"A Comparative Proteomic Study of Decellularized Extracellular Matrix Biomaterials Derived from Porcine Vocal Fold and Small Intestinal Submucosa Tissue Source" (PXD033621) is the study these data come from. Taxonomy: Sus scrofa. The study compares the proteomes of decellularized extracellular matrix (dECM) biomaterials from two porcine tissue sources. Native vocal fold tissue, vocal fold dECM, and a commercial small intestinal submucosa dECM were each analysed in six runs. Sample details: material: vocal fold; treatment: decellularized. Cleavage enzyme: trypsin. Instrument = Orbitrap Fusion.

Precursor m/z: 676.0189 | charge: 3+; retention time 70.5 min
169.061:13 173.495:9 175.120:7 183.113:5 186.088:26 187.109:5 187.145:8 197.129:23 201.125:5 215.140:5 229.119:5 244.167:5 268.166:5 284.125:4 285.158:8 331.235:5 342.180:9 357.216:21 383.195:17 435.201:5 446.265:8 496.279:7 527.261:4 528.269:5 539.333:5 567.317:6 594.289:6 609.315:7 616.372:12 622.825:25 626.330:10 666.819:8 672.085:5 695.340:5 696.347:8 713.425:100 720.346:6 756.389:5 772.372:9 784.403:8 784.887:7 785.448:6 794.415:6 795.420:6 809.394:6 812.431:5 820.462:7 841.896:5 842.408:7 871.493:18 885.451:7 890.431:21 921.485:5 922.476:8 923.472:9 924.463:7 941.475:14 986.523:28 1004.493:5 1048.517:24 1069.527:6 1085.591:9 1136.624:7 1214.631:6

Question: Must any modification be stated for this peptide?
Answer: No.

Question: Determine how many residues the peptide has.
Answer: Its length is 21 residues.

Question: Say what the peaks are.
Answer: 331.235 = y3; 446.265 = y4; 616.372 = y6; 713.425 = y7; 357.216 = y7++; 871.493 = y9; 986.523 = y10; 1085.591 = y11; 1214.631 = y12; 186.088 = b2; 285.158 = b3; 342.180 = b4; 527.261 = b6; 626.330 = b7; 812.431 = b9; 941.475 = b10; 201.125 = y2-NH3; 169.061 = b2-NH3; 794.415 = b9-H2O; 923.472 = b10-H2O; 187.109 = int VS; 229.119 = int VE; 268.166 = int PGI; 383.195 = int PGID; 496.279 = int PGIDL; 567.317 = int PGIDLA

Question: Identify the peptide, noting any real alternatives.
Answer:
* GQVGGQVSVEVDSAPGIDLAK - 99%